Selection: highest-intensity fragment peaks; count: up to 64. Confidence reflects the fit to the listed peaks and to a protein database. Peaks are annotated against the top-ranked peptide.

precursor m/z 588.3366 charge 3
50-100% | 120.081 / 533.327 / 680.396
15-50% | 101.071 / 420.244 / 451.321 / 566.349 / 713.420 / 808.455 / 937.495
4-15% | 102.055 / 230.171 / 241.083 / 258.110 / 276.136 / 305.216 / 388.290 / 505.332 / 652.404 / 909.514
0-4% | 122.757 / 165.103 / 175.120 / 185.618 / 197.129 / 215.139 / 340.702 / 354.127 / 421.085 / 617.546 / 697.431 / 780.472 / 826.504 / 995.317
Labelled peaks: 101.071 (Q immonium), 102.055 (E immonium), 120.081 (F immonium), 258.110 (int(QE)), 276.136 (int(FQ)), 305.216 (cleaved tag), 420.244 (b1), 451.321 (y1), 505.332 (a2), 533.327 (b2), 566.349 (y2), 652.404 (a3), 680.396 (b3), 713.420 (y3), 808.455 (b4), 826.504 (y4), 937.495 (b5)
Leading candidate: (+304.21)-DIFQEIFDK(+304.21)
Match confidence: firm
Chemical formula: C70[13C]14H129N13[15N]4O23
Precursor mass error: +4.6 ppm
Bond coverage: 8 of 8
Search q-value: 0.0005
Species: Mus musculus
Neutral mass: 1761.988 Da

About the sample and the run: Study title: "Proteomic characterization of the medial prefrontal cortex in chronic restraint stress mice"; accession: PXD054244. This sample is of Mus musculus origin. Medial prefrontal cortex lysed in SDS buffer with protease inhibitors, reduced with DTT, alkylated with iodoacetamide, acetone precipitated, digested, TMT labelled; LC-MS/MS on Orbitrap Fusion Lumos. Sample details: material: medial prefrontal cortex. The protease here was trypsin. What were the spectra measured on? Orbitrap Fusion Lumos.